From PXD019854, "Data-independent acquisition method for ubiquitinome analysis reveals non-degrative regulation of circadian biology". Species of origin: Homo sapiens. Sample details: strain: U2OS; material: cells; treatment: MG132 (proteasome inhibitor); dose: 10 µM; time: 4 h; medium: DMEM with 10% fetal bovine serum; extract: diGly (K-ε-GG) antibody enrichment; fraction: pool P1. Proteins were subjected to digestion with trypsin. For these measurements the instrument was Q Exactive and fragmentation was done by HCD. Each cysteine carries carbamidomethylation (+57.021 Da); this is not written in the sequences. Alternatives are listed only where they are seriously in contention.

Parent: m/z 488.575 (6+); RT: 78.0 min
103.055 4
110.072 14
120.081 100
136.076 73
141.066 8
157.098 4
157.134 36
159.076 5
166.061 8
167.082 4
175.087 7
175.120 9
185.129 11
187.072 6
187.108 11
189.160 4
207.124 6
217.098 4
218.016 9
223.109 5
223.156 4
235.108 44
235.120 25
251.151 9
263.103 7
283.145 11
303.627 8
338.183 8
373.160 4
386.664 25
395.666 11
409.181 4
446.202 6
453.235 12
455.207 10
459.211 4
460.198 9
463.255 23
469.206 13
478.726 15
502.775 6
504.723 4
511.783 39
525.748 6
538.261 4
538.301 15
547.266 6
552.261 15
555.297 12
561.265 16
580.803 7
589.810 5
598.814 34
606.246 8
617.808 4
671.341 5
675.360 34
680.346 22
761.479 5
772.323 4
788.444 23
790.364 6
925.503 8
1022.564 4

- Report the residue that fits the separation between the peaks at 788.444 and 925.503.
  A gap of 137.059 fits histidine (H), residue mass 137.059.

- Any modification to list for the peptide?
  Yes, list oxidation on M7.

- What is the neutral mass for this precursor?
  It is 2925.406 Da, since (m/z − 1.00728) × 6 gives that value.

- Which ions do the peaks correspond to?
  175.120 [y1] | 338.183 [y2] | 538.301 [y4] | 675.360 [y5] | 788.444 [y6] | 925.503 [y7] | 463.255 [y7++] | 1022.564 [y8] | 511.783 [y8++] | 555.297 [y9++] | 598.814 [y10++] | 680.346 [y11++] | 185.129 [b2] | 790.364 [b7] | 561.265 [b10++] | 617.808 [b11++] | 502.775 [y8-H2O++] | 589.810 [y10-H2O++] | 671.341 [y11-H2O++] | 478.726 [b9-H2O++] | 552.261 [b10-H2O++] | 157.134 [a2] | 159.076 [internal AD-CO] | 187.072 [internal AD] | 207.124 [internal PH-CO] | 217.098 [internal SF-H2O] | 223.156 [internal HL-CO] | 235.108 [internal SF] | 235.120 [internal PH] | 251.151 [internal HL] | 263.103 [internal DF] | 459.211 [internal PHSH] | 606.246 [internal PHSHM[+15.9949]] | 110.072 [imm H] | 120.081 [imm F] | 136.076 [imm Y]

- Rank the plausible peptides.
  ALPHSHM[+15.9949]PSFLADFYSSPHLHSLYR, very strong, 99%

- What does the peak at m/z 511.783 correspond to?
  m/z 511.783 is identified as y8++, representing the last 8 residues (PHLHSLYR), charge 2+.

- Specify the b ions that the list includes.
  b2, b7, b10 and b11.

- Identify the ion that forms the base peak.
  m/z 120.081 is assigned as imm F, that is, the immonium ion of phenylalanine.

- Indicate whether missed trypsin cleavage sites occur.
  No site was missed.